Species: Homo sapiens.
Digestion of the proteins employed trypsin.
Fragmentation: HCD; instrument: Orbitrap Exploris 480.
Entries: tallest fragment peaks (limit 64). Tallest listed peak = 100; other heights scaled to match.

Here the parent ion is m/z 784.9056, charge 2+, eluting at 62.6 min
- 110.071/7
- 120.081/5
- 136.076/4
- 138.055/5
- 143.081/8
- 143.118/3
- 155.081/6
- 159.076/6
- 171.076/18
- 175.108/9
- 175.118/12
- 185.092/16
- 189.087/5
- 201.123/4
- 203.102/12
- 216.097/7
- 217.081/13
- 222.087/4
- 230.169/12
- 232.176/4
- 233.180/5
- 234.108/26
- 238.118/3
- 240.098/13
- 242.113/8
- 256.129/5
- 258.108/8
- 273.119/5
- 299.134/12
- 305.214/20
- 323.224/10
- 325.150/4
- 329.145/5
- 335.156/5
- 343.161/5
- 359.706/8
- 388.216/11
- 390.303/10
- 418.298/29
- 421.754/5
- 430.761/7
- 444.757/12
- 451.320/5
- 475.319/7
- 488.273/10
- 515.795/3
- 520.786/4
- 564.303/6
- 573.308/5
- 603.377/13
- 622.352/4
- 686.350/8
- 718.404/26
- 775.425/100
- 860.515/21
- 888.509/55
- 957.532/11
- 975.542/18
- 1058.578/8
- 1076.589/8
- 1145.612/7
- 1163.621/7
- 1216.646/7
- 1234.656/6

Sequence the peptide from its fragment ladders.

Precursor m/z = 784.9056, charge = 2+, neutral mass = 1567.797 Da.

b ions in order from the N-terminus, measured from a proton (1.007):
b1 418.298: +417.291 = L/I with the terminal +304.21
b2 475.319: +57.021 = G
b3 603.377: +128.058 = Q
b4 718.404: +115.027 = D
b5 775.425: +57.021 = G
b6 888.509: +113.084 = L/I
b7 975.542: +87.033 = S
b8 1076.589: +101.047 = T
b9 1163.621: +87.032 = S
b10 1234.656: +71.035 = A
From the last b ion up to MH+ less water: 316.14 = a gap that could be C(+57.02) + R

Reading, N- to C-terminus: [TMTpro]-LGQDGLSTSA{316.14} (unresolved stretches are given as masses). Any L could be I.

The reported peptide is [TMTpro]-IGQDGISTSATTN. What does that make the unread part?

316.14: TTN, 316.138 by calculation
The whole peptide comes to 1567.801 Da, against 1567.797 measured.

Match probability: 99%
Identified fragments: [(159.076, "internal-SA"), (171.076, "internal-ST-18"), (175.108, "internal-TT-28"), (185.092, "internal-TT-18"), (189.087, "internal-ST"), (201.123, "internal-IS"), (203.102, "internal-TT"), (216.097, "y2-18"), (217.081, "y2-17"), (234.108, "y2"), (305.214, "intact tag"), (335.156, "y3"), (390.303, "a1"), (418.298, "b1"), (475.319, "b2"), (603.377, "b3"), (718.404, "b4"), (775.425, "b5"), (860.515, "a6"), (888.509, "b6"), (957.532, "b7-18"), (975.542, "b7"), (1058.578, "b8-18"), (1076.589, "b8"), (1145.612, "b9-18"), (1163.621, "b9"), (1216.646, "b10-18"), (1234.656, "b10")]